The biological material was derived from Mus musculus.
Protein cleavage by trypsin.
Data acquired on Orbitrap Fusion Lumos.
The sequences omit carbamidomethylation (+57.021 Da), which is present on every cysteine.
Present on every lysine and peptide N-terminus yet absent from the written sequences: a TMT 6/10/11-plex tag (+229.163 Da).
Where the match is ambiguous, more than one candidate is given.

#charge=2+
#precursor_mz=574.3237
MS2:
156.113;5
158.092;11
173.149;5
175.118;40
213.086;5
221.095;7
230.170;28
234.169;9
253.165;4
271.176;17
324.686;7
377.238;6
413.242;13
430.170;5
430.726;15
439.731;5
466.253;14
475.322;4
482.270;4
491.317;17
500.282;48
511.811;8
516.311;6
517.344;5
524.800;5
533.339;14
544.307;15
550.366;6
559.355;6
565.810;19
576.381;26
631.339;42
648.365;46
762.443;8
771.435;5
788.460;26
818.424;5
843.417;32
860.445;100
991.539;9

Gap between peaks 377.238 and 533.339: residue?
Observed 156.101, residue mass 156.101, matched to arginine (R).

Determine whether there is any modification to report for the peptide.
None to report.

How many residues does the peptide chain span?
A total of 7 residues.

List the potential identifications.
FRDPDLR
Assignment confidence: highly likely

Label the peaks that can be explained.
b(5) at 860.445 | y(4) at 500.282 | b(3) at 648.365 | b(3)-17 at 631.339 | y(1) at 175.118 | b(5)-17 at 843.417 | cleaved tag at 230.170 | precursor-17^2+ at 565.810 | y(2)-17 at 271.176 | b(5)^2+ at 430.726 | b(2) at 533.339 | y(1)-17 at 158.092 | b(2)-17 at 516.311 | b(1) at 377.238 | internal DP at 213.086 | y(4)-18 at 482.270

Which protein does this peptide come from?
RNA binding protein fox-1 homolog 1 (Rbfox1, Q9JJ43), residues 127 to 133 (not unique: other genes encoding it, 2).

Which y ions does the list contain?
y1 and y4.